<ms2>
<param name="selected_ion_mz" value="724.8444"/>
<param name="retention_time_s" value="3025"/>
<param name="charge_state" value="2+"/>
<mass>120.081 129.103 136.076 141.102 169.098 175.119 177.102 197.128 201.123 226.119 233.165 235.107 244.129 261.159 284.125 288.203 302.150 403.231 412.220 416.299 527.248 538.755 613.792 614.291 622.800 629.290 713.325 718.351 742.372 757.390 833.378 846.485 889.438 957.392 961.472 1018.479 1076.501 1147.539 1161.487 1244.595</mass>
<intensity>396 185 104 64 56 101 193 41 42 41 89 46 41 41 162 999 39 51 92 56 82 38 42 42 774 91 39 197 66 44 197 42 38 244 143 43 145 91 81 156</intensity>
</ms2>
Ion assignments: 120.081 (imm F), 141.102 (internal-PA-CO), 169.098 (internal-PA), 175.119 (y1), 177.102 (a2), 244.129 (internal-DK), 284.125 (internal-PAD), 288.203 (y2), 302.150 (b3), 403.231 (y3), 412.220 (internal-PADK), 527.248 (internal-PADKD), 538.755 (y8^2), 613.792 (y10-H2O^2), 614.291 (y10-NH3^2), 622.800 (y10^2), 713.325 (b7-H2O), 718.351 (y5), 833.378 (y6), 961.472 (y7), 1076.501 (y8), 1147.539 (y9), 1161.487 (b10), 1244.595 (y10)
Match: GFPADKDWEDIR
Reliability: confident, 99%
Other possibilities: none close
PTMs: none
Formula: C65H93N17O21
Theoretical neutral mass: 1447.6732 Da
Share of listed intensity explained: 78%
Cleavages seen: 9 of 11
Neutral mass: 1447.674 Da

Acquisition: The sample under study is from Homo sapiens. MS/MS fragmentation: HCD.